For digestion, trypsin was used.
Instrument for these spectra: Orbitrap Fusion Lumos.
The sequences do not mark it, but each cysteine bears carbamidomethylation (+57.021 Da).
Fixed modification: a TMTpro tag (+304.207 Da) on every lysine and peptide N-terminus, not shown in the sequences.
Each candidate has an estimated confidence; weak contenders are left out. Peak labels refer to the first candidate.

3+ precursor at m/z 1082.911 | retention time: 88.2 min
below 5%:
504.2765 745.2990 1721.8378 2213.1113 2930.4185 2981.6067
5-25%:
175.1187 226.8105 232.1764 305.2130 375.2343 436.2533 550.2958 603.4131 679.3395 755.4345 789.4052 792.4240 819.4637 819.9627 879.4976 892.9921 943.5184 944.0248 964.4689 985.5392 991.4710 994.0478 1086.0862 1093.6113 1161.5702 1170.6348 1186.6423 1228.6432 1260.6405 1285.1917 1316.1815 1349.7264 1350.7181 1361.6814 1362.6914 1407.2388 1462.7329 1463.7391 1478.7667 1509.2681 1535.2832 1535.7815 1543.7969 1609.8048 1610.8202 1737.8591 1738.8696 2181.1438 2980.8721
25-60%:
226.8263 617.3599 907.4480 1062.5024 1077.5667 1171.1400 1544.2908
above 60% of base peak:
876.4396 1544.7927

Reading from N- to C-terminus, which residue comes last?
R, arginine.

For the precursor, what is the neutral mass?
It is 3245.711 Da, since (m/z − 1.00728) × 3 gives that value.

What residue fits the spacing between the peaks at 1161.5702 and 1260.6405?
The residue mass of valine (V) is 99.0684, which matches the gap of 99.0703.

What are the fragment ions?
175.1187: y1 | 305.2130: tag ion | 375.2343: y3 | 436.2533: b1 | 504.2765: y4 | 550.2958: b2 | 603.4131: GIK internal | 617.3599: y5 | 679.3395: b3 | 755.4345: b8^2 | 789.4052: y7 | 792.4240: b4 | 819.4637: b9^2 | 819.9627: b9^2 iso1 | 876.4396: y8 | 892.9921: b10^2 | 907.4480: b5 | 943.5184: b11^2 | 944.0248: b11^2 iso1 | 964.4689: b6 | 991.4710: y9 | 994.0478: b12^2 | 1062.5024: y10 | 1161.5702: y11 | 1170.6348: y19^2 | 1260.6405: y12 | 1361.6814: y13 | 1362.6914: y13 iso1 | 1462.7329: y14 | 1609.8048: y15 | 1610.8202: y15 iso1 | 1737.8591: y16 | 1738.8696: y16 iso1

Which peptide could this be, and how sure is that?
* MNELDGIKQFTTVVADSGDIESIR (firm)

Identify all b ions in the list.
b1, b2, b3, b4, b5, b6, b8, b9, b10, b11 and b12.